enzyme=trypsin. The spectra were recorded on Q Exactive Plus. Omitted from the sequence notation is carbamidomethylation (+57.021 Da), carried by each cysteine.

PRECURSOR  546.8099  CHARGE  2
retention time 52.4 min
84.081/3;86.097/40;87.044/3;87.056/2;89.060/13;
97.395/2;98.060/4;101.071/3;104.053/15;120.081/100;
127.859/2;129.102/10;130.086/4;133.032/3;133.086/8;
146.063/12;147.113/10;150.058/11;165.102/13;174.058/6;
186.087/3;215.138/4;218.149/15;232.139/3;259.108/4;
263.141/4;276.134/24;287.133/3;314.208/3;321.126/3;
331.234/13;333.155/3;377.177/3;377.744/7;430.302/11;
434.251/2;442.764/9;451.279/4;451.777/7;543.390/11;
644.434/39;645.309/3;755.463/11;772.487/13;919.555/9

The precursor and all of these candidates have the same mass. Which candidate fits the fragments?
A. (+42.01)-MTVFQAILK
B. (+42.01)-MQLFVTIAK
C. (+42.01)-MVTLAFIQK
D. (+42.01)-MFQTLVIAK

(D)
Number of matched b and y ions: 3 for A, 5 for B, 3 for C and 10 for D.

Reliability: firm
Assigned peaks:
- 147.113: y1
- 218.149: y2
- 331.234: y3
- 430.302: y4
- 543.390: y5
- 644.434: y6
- 772.487: y7
- 919.555: y8
- 174.058: b1
- 321.126: b2
- 129.102: y1-H2O
- 130.086: y1-NH3
- 314.208: y3-NH3
- 755.463: y7-NH3
- 377.744: y7-H2O^2
- 451.279: y8-H2O^2
- 645.309: b5-H2O
- 146.063: a1
- 215.138: int(TL)
- 276.134: int(FQ)
- 84.081: immonium K-NH3
- 86.097: immonium L/I
- 101.071: immonium Q
- 104.053: immonium M
- 120.081: immonium F